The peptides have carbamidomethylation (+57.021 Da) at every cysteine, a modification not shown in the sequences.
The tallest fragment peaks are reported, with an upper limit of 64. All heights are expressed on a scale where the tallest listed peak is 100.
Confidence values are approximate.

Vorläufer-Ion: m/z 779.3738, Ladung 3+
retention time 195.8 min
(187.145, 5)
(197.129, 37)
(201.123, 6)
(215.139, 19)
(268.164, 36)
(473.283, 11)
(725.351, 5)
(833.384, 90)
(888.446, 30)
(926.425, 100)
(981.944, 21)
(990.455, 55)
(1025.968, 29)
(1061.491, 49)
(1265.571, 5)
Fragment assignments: 473.28 (y(4)), 725.35 (y(12)²⁺), 833.38 (y(14)²⁺), 926.43 (y(15)²⁺), 990.46 (y(16)²⁺), 1025.97 (y(17)²⁺), 1061.49 (y(18)²⁺), 215.14 (b(2)), 981.94 (y(16)-NH3²⁺), 197.13 (b(2)-H2O), 268.16 (b(3)-H2O), 187.15 (a(2))
Plausible peptides:
1) LTAAQWSEMSTAWREDLNAR	90%
Modifications: none
Chemical formula: C100H154N30O33S
Calculated monoisotopic mass: 2335.1015 Da
Cleavages seen: 7 of 19
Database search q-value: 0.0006
Protein: Redox-sensitive transcriptional activator SoxR (soxR, Q88L75)
Residues: 83-102
Species: Pseudomonas putida
Order taken from the database: L1-T2, S7-E8, M9-D16, L17-R20

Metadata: Sampled organism(s): Pseudomonas putida KT2440. Conditions of this sample: strain: PaW85 (KT2440 isogenic); material: whole cells; genotype: rluA deletion; medium: M9 glucose + casamino acids; time: mid-log phase. Protease: trypsin. Data acquired on LTQ Orbitrap XL.